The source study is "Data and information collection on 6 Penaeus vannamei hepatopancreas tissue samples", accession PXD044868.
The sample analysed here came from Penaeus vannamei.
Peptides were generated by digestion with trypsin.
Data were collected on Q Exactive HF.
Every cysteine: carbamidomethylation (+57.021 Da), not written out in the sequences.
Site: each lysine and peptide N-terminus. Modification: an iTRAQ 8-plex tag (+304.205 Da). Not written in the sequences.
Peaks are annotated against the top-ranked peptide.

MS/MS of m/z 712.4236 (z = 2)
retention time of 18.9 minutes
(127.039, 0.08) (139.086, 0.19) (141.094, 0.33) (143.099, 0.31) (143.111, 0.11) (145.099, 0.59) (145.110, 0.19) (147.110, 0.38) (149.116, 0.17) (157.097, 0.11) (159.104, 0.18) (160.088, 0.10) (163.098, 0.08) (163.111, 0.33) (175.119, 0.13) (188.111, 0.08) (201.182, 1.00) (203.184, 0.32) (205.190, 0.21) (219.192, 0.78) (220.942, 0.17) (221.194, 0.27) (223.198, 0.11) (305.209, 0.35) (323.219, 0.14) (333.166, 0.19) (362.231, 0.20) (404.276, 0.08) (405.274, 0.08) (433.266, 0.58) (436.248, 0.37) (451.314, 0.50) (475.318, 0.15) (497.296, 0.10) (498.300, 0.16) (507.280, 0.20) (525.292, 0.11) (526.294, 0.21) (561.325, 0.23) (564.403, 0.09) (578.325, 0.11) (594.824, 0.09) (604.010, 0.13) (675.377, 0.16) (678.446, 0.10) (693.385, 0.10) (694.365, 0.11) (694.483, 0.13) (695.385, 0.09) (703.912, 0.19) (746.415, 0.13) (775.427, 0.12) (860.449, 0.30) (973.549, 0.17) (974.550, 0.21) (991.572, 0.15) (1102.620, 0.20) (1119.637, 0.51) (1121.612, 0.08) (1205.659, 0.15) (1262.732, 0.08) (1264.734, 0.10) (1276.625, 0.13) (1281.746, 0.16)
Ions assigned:
- y1, 451.31
- y2, 564.40
- y3, 678.45
- y6, 991.57
- b1, 433.27
- b2, 561.33
- b3, 675.38
- b4, 746.42
- b5, 860.45
- b6, 973.55
- y6-NH3, 974.55
- a1, 405.27
- prec-NH3^2, 703.91
Best hit: QQNANLK
Match probability: 0.99
Modifications: only the fixed ones
Chemical formula: C47[13C]14H106N18[15N]2O18
Theoretical neutral mass: 1422.8404 Da
Precursor error: -5.5 ppm
Share of listed intensity explained: 21%
Backbone bonds with an ion: 6 of 6